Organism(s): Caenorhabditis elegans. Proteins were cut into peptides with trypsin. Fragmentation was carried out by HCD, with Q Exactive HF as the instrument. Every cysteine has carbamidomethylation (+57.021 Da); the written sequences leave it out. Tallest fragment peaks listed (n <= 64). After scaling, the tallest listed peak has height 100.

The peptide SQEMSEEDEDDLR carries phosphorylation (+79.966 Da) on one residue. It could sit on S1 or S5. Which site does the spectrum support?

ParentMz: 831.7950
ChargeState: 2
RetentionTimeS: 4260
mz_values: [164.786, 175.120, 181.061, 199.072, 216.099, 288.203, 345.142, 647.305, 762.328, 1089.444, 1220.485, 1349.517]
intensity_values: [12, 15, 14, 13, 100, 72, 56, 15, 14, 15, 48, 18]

S5 fits b(2)+ at 216.099 and b(3)+ at 345.142; the alternative, S1, fails to. Position of the modification: S5. Written out: SQEMS(ph)EEDEDDLR.

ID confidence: confident, 99%
Peak annotations:
y(1)+: 175.120
y(2)+: 288.203
y(5)+: 647.305
y(6)+: 762.328
b(2)+: 216.099
b(3)+: 345.142
y(9)-H3PO4+: 1089.444
y(10)-H3PO4+: 1220.485
y(11)-H3PO4+: 1349.517
b(2)-NH3+: 199.072